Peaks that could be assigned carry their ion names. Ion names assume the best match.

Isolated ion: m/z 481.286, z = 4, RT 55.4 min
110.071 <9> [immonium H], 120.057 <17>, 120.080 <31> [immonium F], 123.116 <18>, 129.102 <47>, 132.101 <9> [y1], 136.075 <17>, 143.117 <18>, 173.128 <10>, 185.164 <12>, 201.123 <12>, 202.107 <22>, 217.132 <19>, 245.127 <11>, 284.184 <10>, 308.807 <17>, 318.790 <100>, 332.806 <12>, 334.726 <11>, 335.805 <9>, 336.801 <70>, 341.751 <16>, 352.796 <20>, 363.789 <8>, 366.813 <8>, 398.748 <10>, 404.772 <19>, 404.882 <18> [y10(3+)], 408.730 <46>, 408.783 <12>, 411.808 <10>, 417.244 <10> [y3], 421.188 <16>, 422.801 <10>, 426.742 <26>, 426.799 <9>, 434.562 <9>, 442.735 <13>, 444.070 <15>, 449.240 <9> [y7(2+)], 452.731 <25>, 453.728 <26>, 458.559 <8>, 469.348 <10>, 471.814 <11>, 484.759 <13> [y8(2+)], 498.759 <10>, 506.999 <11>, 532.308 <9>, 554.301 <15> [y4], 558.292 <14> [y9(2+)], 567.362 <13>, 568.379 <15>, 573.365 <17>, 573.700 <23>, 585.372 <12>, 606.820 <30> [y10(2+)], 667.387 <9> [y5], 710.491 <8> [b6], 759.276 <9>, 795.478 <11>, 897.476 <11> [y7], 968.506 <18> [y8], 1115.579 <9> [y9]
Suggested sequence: LQKKLVPFATELHERL
Confidence in the match: secure
Next best: n/a
Monoisotopic mass: 1921.1149 Da
Explained intensity: 19%
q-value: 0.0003
Protein: Apolipoprotein A-IV (APOA4, P06727)
Position in protein: 76-91
Measured neutral mass: 1921.115 Da

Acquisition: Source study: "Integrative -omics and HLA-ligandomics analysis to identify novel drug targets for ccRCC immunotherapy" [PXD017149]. Species: Homo sapiens. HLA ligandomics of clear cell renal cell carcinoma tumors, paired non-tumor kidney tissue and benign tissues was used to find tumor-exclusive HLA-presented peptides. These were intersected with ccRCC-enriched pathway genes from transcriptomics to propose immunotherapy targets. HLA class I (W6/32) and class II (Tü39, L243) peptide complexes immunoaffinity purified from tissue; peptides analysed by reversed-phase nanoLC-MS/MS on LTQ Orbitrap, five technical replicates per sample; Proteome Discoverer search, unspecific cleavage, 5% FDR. Sample conditions: material: tumor tissue; clinical group: clear cell renal cell carcinoma; extract: HLA class II peptides (Tü39 and L243 immunoprecipitation). Prep note: protease digestion skipped. Precursors were fragmented using HCD; instrument: LTQ Orbitrap.